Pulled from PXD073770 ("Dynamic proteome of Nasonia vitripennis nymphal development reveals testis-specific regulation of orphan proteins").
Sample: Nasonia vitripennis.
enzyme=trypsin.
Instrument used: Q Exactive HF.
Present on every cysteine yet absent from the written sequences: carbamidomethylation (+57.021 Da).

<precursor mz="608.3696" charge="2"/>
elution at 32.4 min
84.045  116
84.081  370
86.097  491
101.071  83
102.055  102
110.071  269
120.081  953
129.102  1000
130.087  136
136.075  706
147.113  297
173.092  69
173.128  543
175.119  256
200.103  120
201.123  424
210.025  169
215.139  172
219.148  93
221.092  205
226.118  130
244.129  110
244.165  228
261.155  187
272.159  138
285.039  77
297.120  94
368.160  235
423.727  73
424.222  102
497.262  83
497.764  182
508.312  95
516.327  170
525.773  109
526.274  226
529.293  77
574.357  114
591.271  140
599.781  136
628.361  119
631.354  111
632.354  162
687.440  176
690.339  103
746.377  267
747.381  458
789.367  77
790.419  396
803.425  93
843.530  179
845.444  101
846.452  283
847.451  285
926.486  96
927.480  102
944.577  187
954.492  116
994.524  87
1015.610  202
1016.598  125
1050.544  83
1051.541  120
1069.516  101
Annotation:
  147.11 y1
  244.17 y2
  574.36 y5
  687.44 y6
  843.53 y8
  944.58 y9
  1015.61 y10
  508.31 y10(2+)
  201.12 b2
  272.16 b3
  529.29 b6
  129.10 y1-18
  130.09 y1-17
  173.13 a2
  84.08 imm K-17
  86.10 imm L/I
Proposed sequence: SLATGVLTTKPK - 99%
Elemental formula: C54H98N14O17
Precursor mass error: +1.0 ppm
Neutral mass: 1214.725 Da
Order taken from the database: S1-L2, G5-V6, T8-K10
Further peaks fit a co-eluting peptide: YGFVDDGGKVR, 2+, precursor 606.80. Ions: y1 175.12, b2 221.09, b3 368.16, y5 516.33, y6 631.35, y7 746.38, y8 845.44